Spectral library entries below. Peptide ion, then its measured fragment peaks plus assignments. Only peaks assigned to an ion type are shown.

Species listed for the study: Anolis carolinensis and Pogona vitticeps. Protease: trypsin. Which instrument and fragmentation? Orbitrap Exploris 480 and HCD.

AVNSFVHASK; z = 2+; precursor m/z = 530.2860
129.103 11 y1-18
143.118 100 a2
171.113 26 b2
442.244 23 y4
541.310 11 y5
688.373 12 y6
775.413 21 y7
872.439 11 y8-17
889.462 59 y8
Certainty: 0.99

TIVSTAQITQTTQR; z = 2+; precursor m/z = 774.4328
175.120 15 y1
187.145 100 a2
215.140 82 b2
314.210 20 b3
404.227 8 y3
505.271 15 y4
633.334 18 y5
734.382 64 y6
847.465 43 y7
975.527 54 y8
1046.563 42 y9
1147.617 28 y10
1217.626 9 y11-17
1234.646 67 y11
1333.709 35 y12
Certainty: 0.90

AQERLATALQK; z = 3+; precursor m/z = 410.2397
129.103 100 y1-18
129.114 9 Imm-R
130.087 22 y1-17
147.114 31 y1
183.077 19 b2-17
200.104 15 b2
257.163 19 y2-18
258.144 29 y2-17
275.175 9 y2
377.207 7 b7-17^2
414.212 14 QER internal
459.298 12 y4
470.278 10 ERLA internal
485.250 7 b4
515.308 43 y9^2
560.341 14 y5
570.332 11 y10-18^2
570.821 37 y10-17^2
579.340 24 y10^2
581.310 8 b5-17
598.330 8 b5
631.377 9 y6
753.394 12 b7-17
770.426 11 b7
Certainty: 0.99